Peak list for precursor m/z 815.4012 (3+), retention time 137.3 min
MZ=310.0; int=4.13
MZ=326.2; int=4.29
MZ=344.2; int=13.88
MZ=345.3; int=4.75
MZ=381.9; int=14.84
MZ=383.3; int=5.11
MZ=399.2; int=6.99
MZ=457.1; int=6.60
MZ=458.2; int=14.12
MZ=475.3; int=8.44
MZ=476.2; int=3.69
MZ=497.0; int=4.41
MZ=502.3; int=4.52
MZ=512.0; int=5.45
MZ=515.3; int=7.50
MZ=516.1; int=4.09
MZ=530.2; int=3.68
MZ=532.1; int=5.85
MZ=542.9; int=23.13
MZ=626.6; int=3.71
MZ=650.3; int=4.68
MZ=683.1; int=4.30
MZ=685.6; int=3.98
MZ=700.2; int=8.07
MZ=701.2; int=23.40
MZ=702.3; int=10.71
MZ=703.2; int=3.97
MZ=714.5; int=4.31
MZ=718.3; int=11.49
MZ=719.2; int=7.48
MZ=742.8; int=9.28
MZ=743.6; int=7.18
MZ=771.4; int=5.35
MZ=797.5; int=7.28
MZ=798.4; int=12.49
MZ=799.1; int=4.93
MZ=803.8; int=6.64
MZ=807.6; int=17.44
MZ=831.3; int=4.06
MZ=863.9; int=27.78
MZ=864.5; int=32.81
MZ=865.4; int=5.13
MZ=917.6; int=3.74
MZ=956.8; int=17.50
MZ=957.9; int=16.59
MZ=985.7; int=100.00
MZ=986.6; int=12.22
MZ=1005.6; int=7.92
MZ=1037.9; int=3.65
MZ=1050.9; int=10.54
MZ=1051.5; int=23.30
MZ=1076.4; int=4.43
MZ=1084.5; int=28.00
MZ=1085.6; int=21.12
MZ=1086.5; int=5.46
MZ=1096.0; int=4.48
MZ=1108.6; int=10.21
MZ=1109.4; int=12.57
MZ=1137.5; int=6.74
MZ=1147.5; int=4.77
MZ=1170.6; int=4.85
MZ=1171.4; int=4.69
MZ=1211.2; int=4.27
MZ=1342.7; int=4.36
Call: NGGDMGWLEDATIPDELKNAGLK (confident)
Formula: C105H166N28O37S | Error: +5.2 ppm | Matched intensity: 59% | Bond coverage: 10 of 22 | Source protein: Periplasmic chaperone PpiD (ppiD, P0ADY1) | Location: 311-333 | Measured neutral mass: 2443.182 Da | Residues whose order the peaks leave open: N1-G3, A11-I13, P14-K18, N19-K23
Peak labels: 502.3 is y5; 1084.5 is y10; 542.9 is y10²⁺; 685.6 is y13²⁺; 742.8 is y14²⁺; 807.6 is y15²⁺; 863.9 is y16²⁺; 956.8 is y17²⁺; 985.7 is y18²⁺; 1051.5 is y19²⁺; 1108.6 is y20²⁺; 344.2 is b4; 475.3 is b5; 532.1 is b6; 718.3 is b7; 831.3 is b8; 326.2 is b4-H2O; 457.1 is b5-H2O; 458.2 is b5-NH3; 515.3 is b6-NH3; 700.2 is b7-H2O; 1342.7 is b13-H2O; 701.2 is y19³⁺ or b7-NH3; 476.2 is b5 13C; 1085.6 is y10 13C

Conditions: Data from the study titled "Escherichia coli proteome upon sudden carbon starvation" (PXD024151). This sample is of Escherichia coli origin. The sample: material: cells. The proteins had been digested by trypsin. The peptide ions were fragmented by CID; the mass spectrometer was LTQ Orbitrap Elite. Fragment masses are of low resolution, good to about 0.5 m/z.